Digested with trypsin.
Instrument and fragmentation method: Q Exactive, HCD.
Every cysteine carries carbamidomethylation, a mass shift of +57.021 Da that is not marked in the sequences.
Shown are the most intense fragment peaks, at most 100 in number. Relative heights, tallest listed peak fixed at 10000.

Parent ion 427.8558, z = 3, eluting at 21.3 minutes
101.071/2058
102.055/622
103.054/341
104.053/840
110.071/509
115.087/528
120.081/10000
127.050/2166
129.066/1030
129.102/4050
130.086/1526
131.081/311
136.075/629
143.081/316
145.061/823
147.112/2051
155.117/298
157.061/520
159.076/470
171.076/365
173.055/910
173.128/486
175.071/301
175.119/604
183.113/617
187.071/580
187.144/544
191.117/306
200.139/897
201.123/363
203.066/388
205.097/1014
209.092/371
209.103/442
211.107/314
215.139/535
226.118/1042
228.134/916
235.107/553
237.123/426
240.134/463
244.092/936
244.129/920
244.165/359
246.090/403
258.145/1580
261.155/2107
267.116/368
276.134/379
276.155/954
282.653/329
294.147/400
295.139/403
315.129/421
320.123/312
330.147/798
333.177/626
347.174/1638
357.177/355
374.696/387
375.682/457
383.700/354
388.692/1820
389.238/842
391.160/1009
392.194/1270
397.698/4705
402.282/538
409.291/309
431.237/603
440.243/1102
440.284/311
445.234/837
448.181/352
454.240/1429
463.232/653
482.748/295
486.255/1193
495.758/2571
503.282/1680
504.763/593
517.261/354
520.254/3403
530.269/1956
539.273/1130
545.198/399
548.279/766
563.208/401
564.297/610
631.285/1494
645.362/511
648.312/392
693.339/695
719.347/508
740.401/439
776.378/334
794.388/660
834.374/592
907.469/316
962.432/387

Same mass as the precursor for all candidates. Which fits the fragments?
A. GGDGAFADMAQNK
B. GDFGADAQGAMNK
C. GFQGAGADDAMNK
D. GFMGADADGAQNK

B. Matched b and y ions: 3 for A, 14 for B, 6 for C and 4 for D.

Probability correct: 99%
Ions assigned:
101.071  imm Q
104.053  imm M
120.081  imm F
129.102  y1-H2O
130.086  y1-NH3
131.081  y2(2+)
145.061  a2
147.112  y1
173.055  b2
244.092  GAD internal
244.129  y2-NH3
261.155  y2
276.134  FGA internal
315.129  DAQ internal
320.123  b3
391.160  DFGA internal
392.194  y3
448.181  b5
463.232  y4
520.254  y5
545.198  b6-H2O
563.208  b6
631.285  y6-NH3
648.312  y6
719.347  y7
834.374  y8
962.432  y10